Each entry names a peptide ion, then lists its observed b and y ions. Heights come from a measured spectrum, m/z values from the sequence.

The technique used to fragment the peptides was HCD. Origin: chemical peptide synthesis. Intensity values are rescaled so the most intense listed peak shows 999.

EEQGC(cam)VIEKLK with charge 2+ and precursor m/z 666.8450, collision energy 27
147.113 [400] <y1>
259.092 [260] <b2>
260.197 [310] <y2>
387.151 [150] <b3>
388.292 [420] <y3>
444.173 [50] <b4>
445.262 [40] <y7^2>
473.773 [100] <y8^2>
517.334 [470] <y4>
537.802 [989] <y9^2>
602.324 [330] <y10^2>
604.203 [60] <b5>
630.419 [589] <y5>
703.272 [100] <b6>
729.487 [410] <y6>
816.356 [70] <b7>
889.518 [250] <y7>
945.398 [100] <b8>
946.539 [999] <y8>
1073.493 [40] <b9>
1074.598 [340] <y9>
1186.577 [200] <b10>

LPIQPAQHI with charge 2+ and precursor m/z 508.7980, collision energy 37
132.102 [20] <y1>
211.144 [759] <b2>
269.161 [829] <y2>
283.158 [10] <y5^2>
324.228 [70] <b3>
397.219 [100] <y3>
452.287 [110] <b4>
468.257 [150] <y4>
565.309 [999] <y5>
620.377 [40] <b6>
693.368 [60] <y6>
748.435 [40] <b7>
806.452 [110] <y7>
903.505 [50] <y8>

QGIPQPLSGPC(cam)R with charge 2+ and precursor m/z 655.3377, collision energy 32
175.119 [10] <y1>
186.087 [210] <b2>
299.171 [320] <b3>
393.700 [50] <y7^2>
396.224 [20] <b4>
432.202 [10] <y3>
489.224 [50] <y4>
506.256 [130] <y9^2>
562.798 [20] <y10^2>
576.256 [80] <y5>
689.340 [30] <y6>
786.393 [679] <y7>
914.451 [40] <y8>
1011.504 [999] <y9>
1124.588 [20] <y10>
1181.609 [10] <y11>

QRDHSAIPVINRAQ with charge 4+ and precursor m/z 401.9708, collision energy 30
147.076 [30] <y1>
218.114 [40] <y2>
269.130 [40] <b4^2>
301.174 [20] <y5^2>
312.646 [220] <b5^2>
348.165 [759] <b6^2>
374.215 [70] <y3>
400.194 [10] <b3>
404.707 [999] <b7^2>
453.233 [230] <b8^2>
488.258 [919] <y4>
502.767 [40] <b9^2>
537.253 [30] <b4>
601.342 [549] <y5>
603.341 [30] <y11^2>
624.285 [10] <b5>
695.322 [190] <b6>
700.410 [20] <y6>
808.406 [260] <b7>

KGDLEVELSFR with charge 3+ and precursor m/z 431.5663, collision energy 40
175.119 [779] <y1>
186.124 [40] <b2>
301.151 [260] <b3>
322.187 [280] <y2>
409.219 [999] <y3>
414.235 [280] <b4>
522.303 [789] <y4>
543.277 [430] <b5>
642.346 [160] <b6>
651.346 [430] <y5>
750.414 [70] <y6>
771.388 [50] <b7>

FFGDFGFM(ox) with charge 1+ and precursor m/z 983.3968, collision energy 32
166.053 [999] <y1>
295.144 [340] <b2>
313.122 [729] <y2>
352.166 [390] <b3>
370.143 [310] <y3>
467.193 [539] <b4>
517.212 [340] <y4>
614.261 [60] <b5>
632.238 [30] <y5>
671.282 [180] <b6>
689.260 [30] <y6>
818.351 [50] <b7>
836.328 [20] <y7>

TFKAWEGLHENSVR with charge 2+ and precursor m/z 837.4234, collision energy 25
448.255 [333] <b4>
634.335 [166] <b5>
649.318 [166] <y11^2>
713.365 [999] <y12^2>
741.364 [333] <y6>
763.377 [333] <b6>
911.469 [666] <y8>
933.483 [166] <b8>
1040.512 [500] <y9>
1226.591 [666] <y10>
1297.628 [666] <y11>

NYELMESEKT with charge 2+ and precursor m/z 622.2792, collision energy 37
120.066 [87] <y1>
248.160 [912] <y2>
278.114 [999] <b2>
377.203 [125] <y3>
407.156 [999] <b3>
464.235 [599] <y4>
520.240 [87] <b4>
593.278 [462] <y5>
651.281 [50] <b5>
724.318 [599] <y6>
837.402 [524] <y7>
966.445 [475] <y8>

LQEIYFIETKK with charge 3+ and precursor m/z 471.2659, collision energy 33
147.113 [280] <y1>
188.631 [20] <y3^2>
242.150 [500] <b2>
275.208 [290] <y2>
309.695 [90] <y5^2>
371.193 [709] <b3>
376.255 [579] <y3>
383.229 [90] <y6^2>
464.761 [190] <y7^2>
484.277 [230] <b4>
505.298 [959] <y4>
521.303 [90] <y8^2>
585.824 [50] <y9^2>
618.382 [999] <y5>
647.340 [120] <b5>
765.451 [819] <y6>
794.408 [50] <b6>
928.514 [629] <y7>
1041.598 [110] <y8>

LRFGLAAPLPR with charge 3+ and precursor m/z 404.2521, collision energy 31
175.119 [90] <y1>
241.658 [320] <y4^2>
272.172 [290] <y2>
277.176 [20] <y5^2>
385.256 [110] <y3>
417.261 [10] <b3>
474.282 [280] <b4>
482.309 [999] <y4>
553.346 [130] <y5>
587.366 [440] <b5>
624.383 [80] <y6>
658.404 [509] <b6>
729.441 [80] <b7>

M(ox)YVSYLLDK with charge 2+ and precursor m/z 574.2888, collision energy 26
147.113 [170] <y1>
262.140 [170] <y2>
311.106 [380] <b2>
375.224 [150] <y3>
410.174 [460] <b3>
488.308 [100] <y4>
497.206 [30] <b4>
651.371 [170] <y5>
738.403 [999] <y6>
773.354 [20] <b6>
837.472 [849] <y7>
886.438 [50] <b7>
1000.535 [200] <y8>

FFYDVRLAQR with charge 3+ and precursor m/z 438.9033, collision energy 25
175.119 [10] <y1>
295.144 [60] <b2>
371.738 [450] <y6^2>
429.251 [70] <y7^2>
510.783 [999] <y8^2>
584.317 [539] <y9^2>